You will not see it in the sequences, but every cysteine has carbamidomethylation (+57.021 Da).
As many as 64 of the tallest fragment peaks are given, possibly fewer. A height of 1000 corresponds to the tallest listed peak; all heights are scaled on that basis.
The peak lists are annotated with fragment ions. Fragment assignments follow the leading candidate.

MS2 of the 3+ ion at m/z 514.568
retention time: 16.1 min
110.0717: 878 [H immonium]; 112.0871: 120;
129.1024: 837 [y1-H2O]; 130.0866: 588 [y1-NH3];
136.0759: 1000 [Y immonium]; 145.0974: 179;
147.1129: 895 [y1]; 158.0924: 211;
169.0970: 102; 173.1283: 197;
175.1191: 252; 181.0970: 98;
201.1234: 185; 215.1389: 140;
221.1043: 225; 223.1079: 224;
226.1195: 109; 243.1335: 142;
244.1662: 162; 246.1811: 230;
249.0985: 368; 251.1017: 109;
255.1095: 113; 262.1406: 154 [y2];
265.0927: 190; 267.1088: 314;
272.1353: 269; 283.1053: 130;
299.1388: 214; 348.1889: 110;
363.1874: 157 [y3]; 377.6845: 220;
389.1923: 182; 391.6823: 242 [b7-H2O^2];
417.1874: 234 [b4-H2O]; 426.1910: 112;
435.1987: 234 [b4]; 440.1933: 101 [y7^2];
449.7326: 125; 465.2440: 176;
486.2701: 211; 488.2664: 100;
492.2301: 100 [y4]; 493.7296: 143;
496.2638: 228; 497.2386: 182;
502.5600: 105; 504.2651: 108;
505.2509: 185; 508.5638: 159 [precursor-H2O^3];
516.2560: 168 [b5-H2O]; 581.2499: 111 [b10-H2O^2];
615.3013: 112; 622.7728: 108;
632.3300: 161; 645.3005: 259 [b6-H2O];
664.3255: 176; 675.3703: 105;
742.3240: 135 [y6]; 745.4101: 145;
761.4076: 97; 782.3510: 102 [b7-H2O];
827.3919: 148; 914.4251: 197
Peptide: EPAHVEHSYETDK 99%
Modified residues: none
Calculated monoisotopic mass: 1540.6794 Da
Share of listed intensity explained: 45%
Bond coverage: 7 of 12
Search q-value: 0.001
Source protein: Large ribosomal subunit protein uL18m (mrpl-18, P34378)
Residues: 138-150
Taxon: Caenorhabditis elegans
Measured neutral mass: 1540.682 Da

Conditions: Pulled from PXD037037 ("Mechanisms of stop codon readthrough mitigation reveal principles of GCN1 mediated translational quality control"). The study's record names Caenorhabditis elegans and Homo sapiens. Peptides were produced with trypsin as the protease. MS instrument: Q Exactive HF | fragmentation: HCD.